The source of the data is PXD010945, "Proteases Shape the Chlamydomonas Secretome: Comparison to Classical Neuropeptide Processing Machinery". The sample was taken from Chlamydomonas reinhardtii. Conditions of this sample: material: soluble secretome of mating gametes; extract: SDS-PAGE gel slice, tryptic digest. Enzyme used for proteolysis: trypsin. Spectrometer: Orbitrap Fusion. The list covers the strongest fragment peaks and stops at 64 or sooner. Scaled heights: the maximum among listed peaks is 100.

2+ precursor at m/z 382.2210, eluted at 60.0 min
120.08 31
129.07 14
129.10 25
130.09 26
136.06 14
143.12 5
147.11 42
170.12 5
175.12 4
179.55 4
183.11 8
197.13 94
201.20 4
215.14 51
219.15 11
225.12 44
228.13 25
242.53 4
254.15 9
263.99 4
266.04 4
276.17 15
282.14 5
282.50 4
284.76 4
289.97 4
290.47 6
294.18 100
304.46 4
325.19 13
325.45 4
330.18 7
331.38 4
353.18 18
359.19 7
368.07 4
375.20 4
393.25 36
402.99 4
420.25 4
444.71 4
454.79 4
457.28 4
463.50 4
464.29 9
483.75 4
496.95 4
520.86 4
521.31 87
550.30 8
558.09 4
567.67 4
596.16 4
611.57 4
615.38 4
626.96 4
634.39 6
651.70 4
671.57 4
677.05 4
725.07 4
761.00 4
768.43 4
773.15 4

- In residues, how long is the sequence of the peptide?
  7 residues in total.

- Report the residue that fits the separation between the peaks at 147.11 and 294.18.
  Delta = 147.07; match: phenylalanine (F) (residue mass 147.07).

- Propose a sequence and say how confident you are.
  ELGAVFK (99%)

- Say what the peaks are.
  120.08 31 imm F
129.07 14 int. GA
129.10 25 y1-H2O
130.09 26 y1-NH3
136.06 14 unassigned
143.12 5 unassigned
147.11 42 y1
170.12 5 unassigned
175.12 4 unassigned
179.55 4 unassigned
183.11 8 unassigned
197.13 94 unassigned
201.20 4 unassigned
215.14 51 a2
219.15 11 unassigned
225.12 44 b2-H2O
228.13 25 int. GAV
242.53 4 unassigned
254.15 9 unassigned
263.99 4 unassigned
266.04 4 unassigned
276.17 15 y2-H2O
282.14 5 b3-H2O
282.50 4 unassigned
284.76 4 unassigned
289.97 4 unassigned
290.47 6 unassigned
294.18 100 y2
304.46 4 unassigned
325.19 13 unassigned
325.45 4 unassigned
330.18 7 unassigned
331.38 4 unassigned
353.18 18 b4-H2O
359.19 7 unassigned
368.07 4 unassigned
375.20 4 int. GAVF
393.25 36 y3
402.99 4 unassigned
420.25 4 unassigned
444.71 4 unassigned
454.79 4 unassigned
457.28 4 unassigned
463.50 4 unassigned
464.29 9 y4
483.75 4 unassigned
496.95 4 unassigned
520.86 4 unassigned
521.31 87 y5
550.30 8 unassigned
558.09 4 unassigned
567.67 4 unassigned
596.16 4 unassigned
611.57 4 unassigned
615.38 4 unassigned
626.96 4 unassigned
634.39 6 y6
651.70 4 unassigned
671.57 4 unassigned
677.05 4 unassigned
725.07 4 unassigned
761.00 4 unassigned
768.43 4 unassigned
773.15 4 unassigned